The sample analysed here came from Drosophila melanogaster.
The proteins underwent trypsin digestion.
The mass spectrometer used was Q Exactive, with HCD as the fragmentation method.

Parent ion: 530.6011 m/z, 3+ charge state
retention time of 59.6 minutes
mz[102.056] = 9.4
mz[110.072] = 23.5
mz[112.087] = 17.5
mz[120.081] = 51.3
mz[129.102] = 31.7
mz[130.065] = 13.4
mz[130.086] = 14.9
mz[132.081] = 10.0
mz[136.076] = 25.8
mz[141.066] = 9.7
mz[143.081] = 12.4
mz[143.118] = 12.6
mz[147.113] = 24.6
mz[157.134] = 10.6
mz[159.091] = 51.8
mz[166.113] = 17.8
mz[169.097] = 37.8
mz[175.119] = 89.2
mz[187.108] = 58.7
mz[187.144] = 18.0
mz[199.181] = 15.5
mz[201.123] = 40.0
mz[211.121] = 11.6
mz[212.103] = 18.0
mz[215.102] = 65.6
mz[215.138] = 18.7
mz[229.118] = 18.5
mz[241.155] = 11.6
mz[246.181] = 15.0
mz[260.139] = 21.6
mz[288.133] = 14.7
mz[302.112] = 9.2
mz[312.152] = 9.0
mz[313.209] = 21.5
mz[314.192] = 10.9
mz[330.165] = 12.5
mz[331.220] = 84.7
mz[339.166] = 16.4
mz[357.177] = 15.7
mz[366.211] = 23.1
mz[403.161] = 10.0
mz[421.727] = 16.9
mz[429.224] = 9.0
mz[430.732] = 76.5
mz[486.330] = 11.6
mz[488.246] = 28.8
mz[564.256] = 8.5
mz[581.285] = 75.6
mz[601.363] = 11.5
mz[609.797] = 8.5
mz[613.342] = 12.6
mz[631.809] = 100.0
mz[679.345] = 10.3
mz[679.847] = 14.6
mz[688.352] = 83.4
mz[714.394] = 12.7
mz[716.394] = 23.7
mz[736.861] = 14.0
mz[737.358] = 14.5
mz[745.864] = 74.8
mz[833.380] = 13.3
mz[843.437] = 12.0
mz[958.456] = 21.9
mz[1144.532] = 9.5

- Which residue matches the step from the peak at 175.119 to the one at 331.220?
  Delta = 156.101; match: arginine (R) (residue mass 156.101).

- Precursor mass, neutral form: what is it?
  1588.781 Da, the result of (m/z minus 1.00728) times 3.

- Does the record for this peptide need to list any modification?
  No modifications to list.

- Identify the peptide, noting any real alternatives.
  VDLTWDETALDRR
Conf.: 0.99
Other possibilities: none in contention

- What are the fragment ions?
  m/z 175.119: y1
m/z 331.220: y2
m/z 166.113: y2++
m/z 366.211: y6++
m/z 430.732: y7++
m/z 488.246: y8++
m/z 581.285: y9++
m/z 631.809: y10++
m/z 688.352: y11++
m/z 745.864: y12++
m/z 215.102: b2
m/z 313.209: y2-H2O
m/z 314.192: y2-NH3
m/z 429.224: y3-NH3
m/z 613.342: y5-NH3
m/z 714.394: y6-NH3
m/z 843.437: y7-NH3
m/z 421.727: y7-H2O++
m/z 958.456: y8-NH3
m/z 679.345: y11-H2O++
m/z 736.861: y12-H2O++
m/z 737.358: y12-NH3++
m/z 187.108: a2
m/z 187.144: internal LT-CO
m/z 201.123: internal DL-CO
m/z 215.138: internal LT
m/z 229.118: internal DL
m/z 260.139: internal TW-CO
m/z 288.133: internal TW
m/z 302.112: internal WD
m/z 312.152: internal DLT-H2O
m/z 330.165: internal DLT
m/z 403.161: internal TWD
m/z 102.056: E immonium
m/z 112.087: R-NH3 immonium
m/z 159.091: W immonium
m/z 679.847: y11-H2O++ M+1

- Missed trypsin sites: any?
  1 in total, after R12.

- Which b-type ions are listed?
  b2.